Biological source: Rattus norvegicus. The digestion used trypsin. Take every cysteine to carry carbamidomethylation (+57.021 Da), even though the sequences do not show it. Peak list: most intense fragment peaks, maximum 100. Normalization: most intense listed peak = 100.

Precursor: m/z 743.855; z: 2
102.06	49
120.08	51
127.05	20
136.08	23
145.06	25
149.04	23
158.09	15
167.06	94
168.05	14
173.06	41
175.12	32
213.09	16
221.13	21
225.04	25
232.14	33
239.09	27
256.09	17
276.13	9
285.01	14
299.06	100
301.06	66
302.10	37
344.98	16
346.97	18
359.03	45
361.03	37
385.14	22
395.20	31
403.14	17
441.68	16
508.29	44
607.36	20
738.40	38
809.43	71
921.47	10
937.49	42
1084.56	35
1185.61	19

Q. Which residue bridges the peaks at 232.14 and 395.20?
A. It works out to 163.06, which fits tyrosine (Y) (residue mass 163.06).

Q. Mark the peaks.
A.
  175.12 y1+
  232.14 y2+
  395.20 y3+
  508.29 y4+
  607.36 y5+
  738.40 y6+
  809.43 y7+
  937.49 y8+
  1084.56 y9+
  1185.61 y10+
  173.06 b2+
  302.10 b3+
  403.14 b4+
  158.09 y1-NH3+
  385.14 b4-H2O+
  145.06 a2+
  276.13 int(FQ)
  102.06 imm(E)
  120.08 imm(F)
  136.08 imm(Y)

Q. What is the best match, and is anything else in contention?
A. N[+0.9840]GETFQAMVLYGR
Estimated confidence: 0.98
Alternatives: none

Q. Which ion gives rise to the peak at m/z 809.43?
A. Ion: y7+. m/z: 809.43. Corresponds to the last 7 residues (AMVLYGR), charge 1+.